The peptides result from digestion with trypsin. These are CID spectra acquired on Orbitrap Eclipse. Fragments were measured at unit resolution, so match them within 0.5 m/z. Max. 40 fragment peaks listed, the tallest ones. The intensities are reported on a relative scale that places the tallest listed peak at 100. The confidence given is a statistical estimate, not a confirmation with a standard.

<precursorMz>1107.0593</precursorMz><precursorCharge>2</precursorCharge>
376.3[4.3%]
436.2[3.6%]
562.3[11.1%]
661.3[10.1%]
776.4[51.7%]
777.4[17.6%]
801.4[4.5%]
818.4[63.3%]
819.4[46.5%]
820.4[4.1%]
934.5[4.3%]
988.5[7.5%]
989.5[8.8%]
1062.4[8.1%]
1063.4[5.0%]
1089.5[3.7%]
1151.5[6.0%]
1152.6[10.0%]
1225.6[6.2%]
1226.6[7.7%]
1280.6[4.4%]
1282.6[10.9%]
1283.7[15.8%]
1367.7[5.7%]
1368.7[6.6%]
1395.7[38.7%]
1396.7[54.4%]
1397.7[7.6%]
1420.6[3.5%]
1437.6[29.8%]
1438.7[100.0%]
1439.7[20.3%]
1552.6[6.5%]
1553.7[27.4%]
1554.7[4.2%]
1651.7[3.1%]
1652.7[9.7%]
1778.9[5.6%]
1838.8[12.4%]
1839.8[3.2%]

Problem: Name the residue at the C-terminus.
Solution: The residue is arginine (R).

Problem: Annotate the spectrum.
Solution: y_4 = 436.2, y_7 +PWV = 818.4, y_9 +GI = 988.5, y_10 +Y = 1151.5, y_13 +GTQ = 1437.6, y_14 +D = 1552.6, y_15 +V = 1651.7, b_1 +(tmtpro)-A = 376.3, b_3 +GE = 562.3, b_4 +V = 661.3, b_5 +D = 776.4, b_7 +GT = 934.5, b_8 +Q = 1062.4, b_9 +Y = 1225.6, b_10 +G = 1282.6, b_11 +I = 1395.7, y_7-17 = 801.4, y_13-17 = 1420.6, a_11 = 1367.7, b_5+i = 777.4, b_8+i = 1063.4

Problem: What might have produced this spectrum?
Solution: (tmtpro)-AGEVDGTQYGIPWVSSSR (confidence 0.99)